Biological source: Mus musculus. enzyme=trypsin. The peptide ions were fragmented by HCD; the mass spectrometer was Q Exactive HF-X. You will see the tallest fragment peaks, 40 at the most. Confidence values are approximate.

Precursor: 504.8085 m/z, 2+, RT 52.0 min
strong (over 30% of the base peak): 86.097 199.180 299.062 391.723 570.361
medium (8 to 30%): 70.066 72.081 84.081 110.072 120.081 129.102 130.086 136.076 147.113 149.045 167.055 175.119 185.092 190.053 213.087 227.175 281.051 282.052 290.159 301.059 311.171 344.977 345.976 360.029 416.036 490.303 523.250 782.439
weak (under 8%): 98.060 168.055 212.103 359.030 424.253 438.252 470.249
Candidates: {"IIPDPNVIK": "fairly confident, 90%"}
Formula: C47H81N11O13; Monoisotopic mass: 1007.6015 Da; Error: +0.9 ppm; Matched intensity: 60%; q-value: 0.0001; Protein's organism: Mus musculus; Precursor neutral mass: 1007.602 Da
Peak labels: 70.066 -> Imm-P | 72.081 -> Imm-V | 84.081 -> Imm-K-NH3 | 86.097 -> Imm-L/I | 129.102 -> y1-H2O+ | 130.086 -> y1-NH3+ | 147.113 -> y1+ | 185.092 -> PD-CO internal | 199.180 -> a2+ | 212.103 -> PN internal | 213.087 -> PD internal | 227.175 -> b2+ | 311.171 -> PNV internal | 391.723 -> y7++ | 424.253 -> PNVI internal | 523.250 -> PDPNV internal | 570.361 -> y5+ | 782.439 -> y7+